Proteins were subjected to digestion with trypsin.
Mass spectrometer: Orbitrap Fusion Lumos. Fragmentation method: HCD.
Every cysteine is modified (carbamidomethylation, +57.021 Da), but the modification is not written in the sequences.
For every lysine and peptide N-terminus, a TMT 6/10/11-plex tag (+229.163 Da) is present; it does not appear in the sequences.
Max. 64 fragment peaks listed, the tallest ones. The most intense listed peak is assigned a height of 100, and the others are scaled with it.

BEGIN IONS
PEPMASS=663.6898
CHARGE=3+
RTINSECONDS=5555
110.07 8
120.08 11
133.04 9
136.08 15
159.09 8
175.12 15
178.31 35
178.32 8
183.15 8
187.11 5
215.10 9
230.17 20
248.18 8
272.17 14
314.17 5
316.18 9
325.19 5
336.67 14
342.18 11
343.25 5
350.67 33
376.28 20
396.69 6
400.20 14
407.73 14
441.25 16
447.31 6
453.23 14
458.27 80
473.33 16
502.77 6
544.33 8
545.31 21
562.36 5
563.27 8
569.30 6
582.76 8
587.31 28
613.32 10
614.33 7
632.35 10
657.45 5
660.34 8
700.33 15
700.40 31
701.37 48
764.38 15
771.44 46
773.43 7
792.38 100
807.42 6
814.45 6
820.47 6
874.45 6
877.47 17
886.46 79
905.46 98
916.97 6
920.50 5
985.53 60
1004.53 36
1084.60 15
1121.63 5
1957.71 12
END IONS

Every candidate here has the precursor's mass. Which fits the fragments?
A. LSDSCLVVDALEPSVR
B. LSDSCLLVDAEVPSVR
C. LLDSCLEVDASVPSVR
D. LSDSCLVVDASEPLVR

Option A, LSDSCLVVDALEPSVR.

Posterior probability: 0.99
Ions assigned:
175.12 y1+
458.27 y4+
587.31 y5+
700.40 y6+
771.44 y7+
886.46 y8+
985.53 y9+
1084.60 y10+
343.25 b1+
545.31 b3+
632.35 b4+
792.38 b5+
905.46 b6+
1004.53 b7+
441.25 y4-NH3+
569.30 y5-H2O+
614.33 b4-H2O+
764.38 a5+
877.47 a6+
187.11 internal SV
215.10 internal VD
314.17 internal VVD
133.04 immonium C(cam)
230.17 whole tag